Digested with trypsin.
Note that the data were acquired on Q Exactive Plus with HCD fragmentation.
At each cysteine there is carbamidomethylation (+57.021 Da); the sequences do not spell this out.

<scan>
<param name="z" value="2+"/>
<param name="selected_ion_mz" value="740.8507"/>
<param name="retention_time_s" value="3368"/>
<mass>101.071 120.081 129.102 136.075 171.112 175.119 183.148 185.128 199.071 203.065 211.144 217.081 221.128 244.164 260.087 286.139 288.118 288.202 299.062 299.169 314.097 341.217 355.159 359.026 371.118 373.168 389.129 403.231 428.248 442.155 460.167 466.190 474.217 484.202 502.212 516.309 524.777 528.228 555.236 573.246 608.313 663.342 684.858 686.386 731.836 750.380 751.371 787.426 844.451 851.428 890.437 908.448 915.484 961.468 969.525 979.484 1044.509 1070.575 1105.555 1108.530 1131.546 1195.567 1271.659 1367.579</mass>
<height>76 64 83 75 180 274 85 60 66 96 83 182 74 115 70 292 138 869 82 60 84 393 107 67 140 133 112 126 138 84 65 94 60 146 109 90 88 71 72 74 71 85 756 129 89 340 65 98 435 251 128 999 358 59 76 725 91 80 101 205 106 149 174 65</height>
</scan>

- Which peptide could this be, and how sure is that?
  {"LGDSEAGTSM[Oxidation]LDIR": "confident, 99%"}

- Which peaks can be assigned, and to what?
  175.12 -> y1 | 288.20 -> y2 | 403.23 -> y3 | 516.31 -> y4 | 663.34 -> y5 | 750.38 -> y6 | 851.43 -> y7 | 908.45 -> y8 | 979.48 -> y9 | 1108.53 -> y10 | 1195.57 -> y11 | 171.11 -> b2 | 286.14 -> b3 | 373.17 -> b4 | 502.21 -> b5 | 573.25 -> b6 | 686.39 -> y6-CH4SO | 787.43 -> y7-CH4SO | 844.45 -> y8-CH4SO | 890.44 -> y8-H2O | 915.48 -> y9-CH4SO | 961.47 -> y9-H2O | 355.16 -> b4-H2O | 484.20 -> b5-H2O | 555.24 -> b6-H2O | 474.22 -> a5 | 731.84 -> parent-H2O^2 | 199.07 -> internal-SE-H2O | 203.07 -> internal-DS | 217.08 -> internal-SE | 260.09 -> internal-GDS | 288.12 -> internal-SEA | 389.13 -> internal-GDSE
Further peaks fit a co-eluting peptide: LPGGSTGGQISVSPPK (2+), giving 211.14 -> b2 | 244.16 -> y2 | 341.22 -> y3 | 428.25 -> y4 | 1070.58 -> y11 | 1271.66 -> y14